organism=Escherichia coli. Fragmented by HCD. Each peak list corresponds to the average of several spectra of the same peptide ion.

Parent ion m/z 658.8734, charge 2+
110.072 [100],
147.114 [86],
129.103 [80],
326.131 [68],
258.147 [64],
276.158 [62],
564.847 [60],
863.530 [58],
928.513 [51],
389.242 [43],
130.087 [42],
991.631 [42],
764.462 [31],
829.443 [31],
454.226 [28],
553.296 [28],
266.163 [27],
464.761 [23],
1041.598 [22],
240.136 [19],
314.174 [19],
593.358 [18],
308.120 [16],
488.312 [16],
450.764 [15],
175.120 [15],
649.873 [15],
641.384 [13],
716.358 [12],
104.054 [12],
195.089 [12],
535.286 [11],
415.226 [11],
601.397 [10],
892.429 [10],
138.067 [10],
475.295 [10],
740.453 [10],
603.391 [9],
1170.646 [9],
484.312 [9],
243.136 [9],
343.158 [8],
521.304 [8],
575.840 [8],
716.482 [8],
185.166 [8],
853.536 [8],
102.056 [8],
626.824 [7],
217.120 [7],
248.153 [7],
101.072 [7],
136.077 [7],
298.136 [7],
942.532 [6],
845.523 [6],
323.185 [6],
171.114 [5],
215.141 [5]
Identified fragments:
mz,ion
147.114,y1
276.158,y2
389.242,y3
488.312,y4
601.397,y5
764.462,y6
863.530,y7
991.631,y8
564.847,y9++
593.358,y10++
326.131,b3
454.226,b4
553.296,b5
716.358,b6
829.443,b7
415.226,b7++
928.513,b8
464.761,b8++
1041.598,b9
521.304,b9++
1170.646,b10
129.103,y1-H2O
130.087,y1-NH3
258.147,y2-H2O
845.523,y7-H2O
308.120,b3-H2O
535.286,b5-H2O
298.136,a3
649.873,precursor-H2O++
195.089,int(GH)
215.141,int(IE-CO)
243.136,int(IE)
266.163,int(HK)
323.185,int(GHK)
475.295,int(VYLV)
102.056,imm E
104.054,imm M
110.072,imm H
136.077,imm Y
First choice: MGHKVYLVIEK
Posterior probability: 90%
Could also be: none
Matched intensity: 85% | Cleavages seen: 10 of 10 | Order taken from the database: none